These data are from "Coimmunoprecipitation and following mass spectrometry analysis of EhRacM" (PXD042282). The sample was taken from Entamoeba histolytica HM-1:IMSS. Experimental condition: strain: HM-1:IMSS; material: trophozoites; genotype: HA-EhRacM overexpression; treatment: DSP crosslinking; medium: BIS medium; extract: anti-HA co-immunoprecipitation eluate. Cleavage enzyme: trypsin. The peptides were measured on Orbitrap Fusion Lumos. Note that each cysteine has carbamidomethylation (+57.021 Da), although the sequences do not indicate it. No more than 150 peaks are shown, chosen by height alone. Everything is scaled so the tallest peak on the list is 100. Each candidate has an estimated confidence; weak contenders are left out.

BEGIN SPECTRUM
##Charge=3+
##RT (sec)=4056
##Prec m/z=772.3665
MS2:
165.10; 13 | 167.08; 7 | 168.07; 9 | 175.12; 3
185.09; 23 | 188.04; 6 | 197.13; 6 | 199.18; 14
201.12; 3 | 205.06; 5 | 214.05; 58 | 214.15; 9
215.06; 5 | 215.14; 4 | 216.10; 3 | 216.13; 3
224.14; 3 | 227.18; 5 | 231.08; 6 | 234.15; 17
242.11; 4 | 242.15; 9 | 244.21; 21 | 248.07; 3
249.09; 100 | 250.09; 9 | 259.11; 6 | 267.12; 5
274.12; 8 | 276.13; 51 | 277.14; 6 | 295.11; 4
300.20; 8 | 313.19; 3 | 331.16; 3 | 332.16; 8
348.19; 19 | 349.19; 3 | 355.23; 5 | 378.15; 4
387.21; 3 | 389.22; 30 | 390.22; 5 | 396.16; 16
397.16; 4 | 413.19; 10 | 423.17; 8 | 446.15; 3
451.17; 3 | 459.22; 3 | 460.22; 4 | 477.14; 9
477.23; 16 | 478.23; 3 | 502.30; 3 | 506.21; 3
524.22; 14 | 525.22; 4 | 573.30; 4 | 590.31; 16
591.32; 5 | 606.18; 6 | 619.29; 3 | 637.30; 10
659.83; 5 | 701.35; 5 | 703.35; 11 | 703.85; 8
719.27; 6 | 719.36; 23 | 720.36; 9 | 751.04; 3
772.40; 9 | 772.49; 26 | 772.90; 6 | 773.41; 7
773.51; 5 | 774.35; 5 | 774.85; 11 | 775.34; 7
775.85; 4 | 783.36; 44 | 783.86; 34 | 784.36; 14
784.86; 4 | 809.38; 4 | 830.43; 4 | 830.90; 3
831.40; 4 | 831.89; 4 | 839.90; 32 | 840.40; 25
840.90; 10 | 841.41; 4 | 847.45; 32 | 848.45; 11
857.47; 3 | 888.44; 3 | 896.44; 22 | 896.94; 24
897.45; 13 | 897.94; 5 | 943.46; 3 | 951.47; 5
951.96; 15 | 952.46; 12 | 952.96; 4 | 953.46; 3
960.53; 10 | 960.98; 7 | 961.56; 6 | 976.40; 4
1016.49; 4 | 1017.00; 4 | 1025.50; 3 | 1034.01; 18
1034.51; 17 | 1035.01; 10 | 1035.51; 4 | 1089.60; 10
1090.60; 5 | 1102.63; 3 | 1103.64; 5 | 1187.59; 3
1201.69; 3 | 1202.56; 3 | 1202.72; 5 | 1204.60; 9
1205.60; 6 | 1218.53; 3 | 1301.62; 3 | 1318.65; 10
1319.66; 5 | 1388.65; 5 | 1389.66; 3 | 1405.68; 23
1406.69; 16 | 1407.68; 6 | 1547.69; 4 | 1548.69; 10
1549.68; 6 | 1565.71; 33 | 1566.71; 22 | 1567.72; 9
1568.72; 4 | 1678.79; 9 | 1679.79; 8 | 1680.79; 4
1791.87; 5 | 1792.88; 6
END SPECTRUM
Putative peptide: TM[+15.9949]FQLICSNDEIKELENSK
Confidence in the match: very strong, 99%
Precursor mass error: -1.9 ppm
Cleavages seen: 15 of 18
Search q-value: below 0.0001
Residues whose order the peaks leave open: T1-M2, D10-E11, S18-K19
Peak assignments:
y2 +SK: 234.15
y3 +N: 348.19
y4 +E: 477.23
y5 +L: 590.31
y6 +E: 719.36
y7 +K: 847.45
y8 +I: 960.53
y10 +DE: 1204.60
y11 +N: 1318.65
y11++: 659.83
y12 +S: 1405.68
y12++: 703.35
y13 +C: 1565.71
y13++: 783.36
y14 +I: 1678.79
y14++: 839.90
y15 +L: 1791.87
y15++: 896.44
y17++ +FQ: 1034.01
b2 +TM[+15.9949]: 249.09
b3 +F: 396.16
b4 +Q: 524.22
b5 +L: 637.30
y2-H2O: 216.13
y3-NH3: 331.16
y4-H2O: 459.22
y6-H2O: 701.35
y7-NH3: 830.43
y11-NH3: 1301.62
y12-NH3: 1388.65
y13-H2O: 1547.69
y13-NH3: 1548.69
y13-H2O++: 774.35
y13-NH3++: 774.85
y14-H2O++: 830.90
y16-H2O++: 951.47
y16-NH3++: 951.96
y17-NH3++: 1025.50
b2-CH4SO: 185.09
b2-H2O: 231.08
b3-CH4SO: 332.16
b3-H2O: 378.15
b4-CH4SO: 460.22
b4-H2O: 506.21
b5-CH4SO: 573.30
b5-H2O: 619.29
p-CH4SO+++: 751.04
LI-CO internal: 199.18
QL-CO internal: 214.15
LI internal: 227.18
QL internal: 242.15
CS internal: 248.07
M[+15.9949]F-CO internal: 267.12
IC internal: 274.12
FQ internal: 276.13
M[+15.9949]F internal: 295.11
QLI internal: 355.23
LIC internal: 387.21
FQL internal: 389.22
M[+15.9949]FQ internal: 423.17
SNDE internal: 446.15
CSND internal: 477.14
FQLI internal: 502.30
b2 13C: 250.09
FQ internal 13C: 277.14
y3 13C: 349.19
FQL internal 13C: 390.22
b3 13C: 397.16
y4 13C: 478.23
b4 13C: 525.22
y5 13C: 591.32
y12++ 13C: 703.85
y6 13C: 720.36
y13-NH3++ 13C: 775.34
y13-NH3++ 13C2: 775.85
y13++ 13C: 783.86
y13++ 13C2: 784.36
y13++ 13C3: 784.86
y14-H2O++ 13C: 831.40
y14-H2O++ 13C2: 831.89
y14++ 13C: 840.40
y14++ 13C2: 840.90
y14++ 13C3: 841.41
y7 13C: 848.45
y15++ 13C: 896.94
y15++ 13C2: 897.45
y15++ 13C3: 897.94
y16-NH3++ 13C: 952.46
y16-NH3++ 13C2: 952.96
y16-NH3++ 13C3: 953.46
y17++ 13C: 1034.51
y17++ 13C2: 1035.01
y17++ 13C3: 1035.51
y10 13C: 1205.60
y11 13C: 1319.66
y12-NH3 13C: 1389.66
y12 13C: 1406.69
y12 13C2: 1407.68
y13-NH3 13C: 1549.68
y13 13C: 1566.71
y13 13C2: 1567.72
y13 13C3: 1568.72
y14 13C: 1679.79
y14 13C2: 1680.79
y15 13C: 1792.88